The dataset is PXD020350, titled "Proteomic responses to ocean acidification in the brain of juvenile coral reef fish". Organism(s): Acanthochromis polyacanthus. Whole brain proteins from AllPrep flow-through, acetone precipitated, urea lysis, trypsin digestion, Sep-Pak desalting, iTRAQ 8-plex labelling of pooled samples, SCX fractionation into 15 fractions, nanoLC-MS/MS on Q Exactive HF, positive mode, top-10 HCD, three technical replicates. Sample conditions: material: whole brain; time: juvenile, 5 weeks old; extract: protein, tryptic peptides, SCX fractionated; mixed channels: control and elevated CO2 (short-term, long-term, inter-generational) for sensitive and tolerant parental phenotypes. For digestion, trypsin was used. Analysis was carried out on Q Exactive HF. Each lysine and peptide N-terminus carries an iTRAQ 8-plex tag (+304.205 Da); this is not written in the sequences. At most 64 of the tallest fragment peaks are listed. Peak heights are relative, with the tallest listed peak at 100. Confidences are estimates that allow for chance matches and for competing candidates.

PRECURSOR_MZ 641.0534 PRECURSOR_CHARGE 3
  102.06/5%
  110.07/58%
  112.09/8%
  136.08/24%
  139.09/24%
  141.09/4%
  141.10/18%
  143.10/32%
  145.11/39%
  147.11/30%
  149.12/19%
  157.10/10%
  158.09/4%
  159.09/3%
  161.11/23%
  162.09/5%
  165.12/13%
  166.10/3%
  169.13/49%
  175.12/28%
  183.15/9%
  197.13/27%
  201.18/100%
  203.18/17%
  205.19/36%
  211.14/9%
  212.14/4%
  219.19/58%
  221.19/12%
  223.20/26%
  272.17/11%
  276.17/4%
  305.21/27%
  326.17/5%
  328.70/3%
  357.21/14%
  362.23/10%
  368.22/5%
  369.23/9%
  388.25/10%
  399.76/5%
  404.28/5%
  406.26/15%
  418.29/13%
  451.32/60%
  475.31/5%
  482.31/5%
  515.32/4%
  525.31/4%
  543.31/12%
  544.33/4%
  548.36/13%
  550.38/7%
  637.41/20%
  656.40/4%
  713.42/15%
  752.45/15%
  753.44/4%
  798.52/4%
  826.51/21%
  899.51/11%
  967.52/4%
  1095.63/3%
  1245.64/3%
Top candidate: THLGLPVFN[Deamidated]SVK
Chance of being right: 99%
PTMs: deamidation on N9
Mass error: +4.7 ppm
Matched intensity: 29%
Bond coverage: 10 of 11
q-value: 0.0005
Stretches of unproven order: P6-V7
Peak identities:
* 110.07 = Imm-H
* 272.17 = b2++
* 305.21 = intact tag
* 328.70 = b3++
* 357.21 = b4++
* 406.26 = b1
* 451.32 = y1
* 515.32 = a2
* 525.31 = b2-H2O
* 543.31 = b2
* 550.38 = y2
* 637.41 = y3
* 656.40 = b3
* 713.42 = b4
* 752.45 = y4
* 826.51 = b5
* 899.51 = y5
* 1095.63 = y7